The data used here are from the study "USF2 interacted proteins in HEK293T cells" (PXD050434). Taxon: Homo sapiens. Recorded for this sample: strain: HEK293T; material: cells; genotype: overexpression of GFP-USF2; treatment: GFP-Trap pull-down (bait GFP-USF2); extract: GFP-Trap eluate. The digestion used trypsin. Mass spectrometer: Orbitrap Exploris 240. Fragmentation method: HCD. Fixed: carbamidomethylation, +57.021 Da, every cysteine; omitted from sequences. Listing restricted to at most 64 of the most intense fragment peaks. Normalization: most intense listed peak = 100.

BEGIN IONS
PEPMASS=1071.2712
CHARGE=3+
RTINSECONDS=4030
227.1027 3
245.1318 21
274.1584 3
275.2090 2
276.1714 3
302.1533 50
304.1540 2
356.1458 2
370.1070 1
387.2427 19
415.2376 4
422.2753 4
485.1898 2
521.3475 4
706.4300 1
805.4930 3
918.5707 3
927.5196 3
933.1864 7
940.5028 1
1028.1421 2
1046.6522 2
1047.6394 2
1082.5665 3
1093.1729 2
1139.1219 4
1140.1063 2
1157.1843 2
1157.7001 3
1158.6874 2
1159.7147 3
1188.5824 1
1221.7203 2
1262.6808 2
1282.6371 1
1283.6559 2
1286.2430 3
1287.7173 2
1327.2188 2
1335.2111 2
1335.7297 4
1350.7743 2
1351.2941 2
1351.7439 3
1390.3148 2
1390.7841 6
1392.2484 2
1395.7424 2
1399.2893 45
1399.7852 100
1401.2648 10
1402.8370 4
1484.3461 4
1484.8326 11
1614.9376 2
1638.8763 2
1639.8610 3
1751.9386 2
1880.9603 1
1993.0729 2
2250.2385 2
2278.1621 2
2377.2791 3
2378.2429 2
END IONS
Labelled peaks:
- PE internal, 227.10
- b2, 245.13
- a3, 274.16
- y2, 275.21
- FK internal, 276.17
- b3, 302.15
- PEE internal, 356.15
- a4, 387.24
- b4, 415.24
- y3, 422.28
- PEEE internal, 485.19
- y4, 521.35
- y7, 805.49
- y8, 918.57
- b17-NH3^2, 940.50
- y9, 1046.65
- y20^2, 1093.17
- b21-NH3^2, 1139.12
- y21^2, 1157.18
- y10, 1159.71
- y22^2, 1221.72
- y23^2, 1286.24
- y24^2, 1350.77
- y25-NH3^2, 1390.78
- b26^2, 1395.74
- y25^2, 1399.29
- y25^2 isotope, 1399.79
- y13, 1402.84
- y27^2, 1484.35
ID: IMGIPEEEQMGLLRVISGVLQLGNIVFKK
P(correct): 99%
Next best: none
Modifications: none | Elemental formula: C145H247N37O40S2 | Calculated mass: 3210.7872 Da | Precursor mass error: +1.4 ppm | Intensity explained: 77% | Protein's organism: Homo sapiens | Stretches of unproven order: I1-M2, M10-I16, S17-V19, G23-I25